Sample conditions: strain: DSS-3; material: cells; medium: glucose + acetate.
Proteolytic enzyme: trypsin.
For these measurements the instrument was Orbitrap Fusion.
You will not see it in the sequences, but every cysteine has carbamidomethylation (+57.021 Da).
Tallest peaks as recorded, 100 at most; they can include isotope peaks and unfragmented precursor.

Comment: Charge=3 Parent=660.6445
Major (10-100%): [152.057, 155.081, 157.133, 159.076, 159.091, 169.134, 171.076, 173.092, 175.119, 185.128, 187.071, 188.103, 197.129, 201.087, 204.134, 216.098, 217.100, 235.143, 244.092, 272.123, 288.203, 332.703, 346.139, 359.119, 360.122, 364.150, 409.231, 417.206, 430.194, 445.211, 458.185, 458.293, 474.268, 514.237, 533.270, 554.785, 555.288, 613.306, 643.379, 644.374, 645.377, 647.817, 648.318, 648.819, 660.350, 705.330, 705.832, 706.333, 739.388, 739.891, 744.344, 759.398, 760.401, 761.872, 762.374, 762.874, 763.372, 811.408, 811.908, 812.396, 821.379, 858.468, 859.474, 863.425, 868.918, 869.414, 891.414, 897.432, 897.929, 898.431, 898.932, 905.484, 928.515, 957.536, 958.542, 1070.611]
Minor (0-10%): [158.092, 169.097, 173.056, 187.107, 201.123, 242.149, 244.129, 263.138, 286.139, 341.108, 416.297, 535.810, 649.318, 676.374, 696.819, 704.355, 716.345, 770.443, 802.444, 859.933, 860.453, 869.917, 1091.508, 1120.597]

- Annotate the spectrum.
  m/z 175.119: y1+ +R
m/z 409.231: y3+ +PH
m/z 332.703: y5++ +VR
m/z 554.785: y8++ +WEE
m/z 647.817: y10++ +GE
m/z 705.330: y11++ +D
m/z 761.872: y12++ +I
m/z 811.408: y13++ +V
m/z 868.918: y14++ +D
m/z 897.432: y15++ +G
m/z 187.071: b2+ +DA
m/z 244.092: b3+ +G
m/z 359.119: b4+ +D
m/z 458.185: b5+ +V
m/z 158.092: y1-NH3+
m/z 696.819: y11-NH3++
m/z 341.108: b4-H2O+
m/z 159.076: a2+
m/z 216.098: a3+
m/z 430.194: a5+
m/z 173.056: GD internal
m/z 272.123: GDV internal
m/z 286.139: IDG internal
m/z 159.091: immonium W
m/z 360.122: b4+ 13C
m/z 555.288: y8++ 13C
m/z 648.318: y10++ 13C
m/z 648.819: y10++ 13C2
m/z 649.318: y10++ 13C3
m/z 705.832: y11++ 13C
m/z 706.333: y11++ 13C2
m/z 762.374: y12++ 13C
m/z 762.874: y12++ 13C2
m/z 763.372: y12++ 13C3
m/z 811.908: y13++ 13C
m/z 869.414: y14++ 13C
m/z 869.917: y14++ 13C2
m/z 897.929: y15++ 13C
m/z 898.431: y15++ 13C2
m/z 898.932: y15++ 13C3

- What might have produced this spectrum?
  1) DAGDVIDGEWEEVRPHR (prob. 99%)

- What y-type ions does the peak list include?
  y1, y3, y5, y8, y10, y11, y12, y13, y14 and y15.

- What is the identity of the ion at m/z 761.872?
  mz=761.872; ion=y12++; description=the last 12 residues (IDGEWEEVRPHR), charge 2+

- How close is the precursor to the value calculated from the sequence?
  The calculated m/z comes out at 660.6450, for an error of -0.8 ppm.